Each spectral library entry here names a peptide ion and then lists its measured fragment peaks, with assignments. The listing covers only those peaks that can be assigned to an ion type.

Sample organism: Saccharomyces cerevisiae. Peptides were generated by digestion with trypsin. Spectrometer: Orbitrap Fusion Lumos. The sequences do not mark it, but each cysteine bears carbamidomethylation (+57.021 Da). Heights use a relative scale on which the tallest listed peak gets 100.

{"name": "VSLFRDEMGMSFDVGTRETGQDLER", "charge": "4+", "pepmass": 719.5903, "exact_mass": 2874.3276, "mzs": [159.113, 175.119, 187.107, 282.181, 350.134, 417.245, 424.218, 518.250, 583.770, 602.798, 618.279, 622.303, 627.286, 631.309, 680.843, 715.085, 715.336, 715.586, 715.837, 738.357, 758.333, 758.835, 807.867, 810.364, 811.891, 818.401, 847.430, 855.406, 855.908, 859.387, 859.721, 897.081, 926.092, 949.437, 978.468, 1014.957, 1015.459, 1035.491, 1166.530, 1253.566], "intensities": [14, 8, 15, 6, 7, 7, 6, 6, 5, 5, 5, 6, 7, 44, 68, 13, 14, 19, 20, 81, 6, 10, 5, 6, 59, 7, 16, 86, 100, 13, 29, 53, 57, 34, 14, 6, 11, 43, 21, 11], "ion": ["a2", "y1", "b2", "b3-H2O", "int. SFD", "y3", "b7^2+", "b9^2+", "b10^2+", "y10^2+", "b11-H2O^2+", "y11-H2O^2+", "b11^2+", "y11^2+", "y12^2+", "prec-H2O^4+", "prec-NH3^4+", "prec-NH3^4+ isotope", "prec-NH3^4+ 2nd isotope", "y13^2+", "b13^2+", "b13^2+ isotope", "b14^2+", "y21^3+", "y14^2+", "y7", "b7", "y15^2+", "y15^2+ isotope", "y22^3+", "y22^3+ isotope", "y23^3+", "y24^3+", "y17^2+", "b8", "y18^2+", "y18^2+ isotope", "b9", "b10", "b11"]}
Certainty: near certain, 99%

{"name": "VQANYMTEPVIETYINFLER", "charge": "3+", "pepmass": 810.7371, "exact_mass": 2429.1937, "mzs": [169.133, 175.119, 197.128, 211.108, 228.134, 243.134, 304.161, 310.212, 326.171, 413.214, 417.245, 439.255, 576.277, 649.343, 678.356, 690.291, 707.321, 747.402, 790.354, 791.440, 808.366, 919.396, 920.382, 937.407, 954.504, 1038.521, 1055.551, 1115.516, 1133.528, 1166.583, 1184.593, 1279.668, 1297.677, 1475.785, 1493.799], "intensities": [18, 11, 9, 6, 23, 14, 19, 9, 12, 7, 15, 11, 14, 11, 59, 8, 9, 14, 8, 100, 8, 10, 17, 36, 54, 6, 62, 7, 33, 8, 72, 10, 41, 7, 17], "ion": ["int. PV-CO", "y1", "int. PV", "b2-NH3", "b2", "int. IE", "y2", "int. PVI", "int. EPV", "b4", "y3", "int. EPVI", "b5", "y10^2+", "y5", "b6-NH3", "b6", "y12^2+", "b7-H2O", "y6", "b7", "b8-H2O", "b8-NH3", "b8", "y7", "y8-NH3", "y8", "b10-H2O", "b10", "y9-H2O", "y9", "y10-H2O", "y10", "y12-H2O", "y12"]}
Certainty: near certain, 99%

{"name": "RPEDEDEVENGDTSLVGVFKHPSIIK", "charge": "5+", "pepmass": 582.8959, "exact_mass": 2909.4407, "mzs": [229.118, 383.204, 427.170, 436.175, 485.299, 485.710, 498.231, 550.231, 557.366, 563.343, 604.672, 612.878, 627.273, 647.687, 648.021, 669.418, 680.709, 694.425, 712.935, 742.300, 763.460, 820.972, 822.517, 849.482, 849.984, 871.344, 906.506, 907.004, 970.409, 1099.454, 1125.677], "intensities": [7, 6, 10, 14, 6, 15, 14, 13, 15, 29, 18, 24, 19, 12, 21, 14, 8, 8, 18, 45, 19, 12, 7, 15, 22, 100, 10, 20, 18, 8, 10], "ion": ["int. EV", "b3", "b7-H2O^2+", "b7^2+", "y8^2+", "b8^2+", "b4", "b9^2+", "y5", "y10^2+", "y17^3+", "y11^2+", "b5", "y18^3+", "y18^3+ isotope", "y12^2+", "y19^3+", "y6", "y13^2+", "b6", "y14^2+", "y15^2+", "y7", "y16^2+", "y16^2+ isotope", "b7", "y17^2+", "y17^2+ isotope", "b8", "b9", "y10"]}
Certainty: near certain, 99%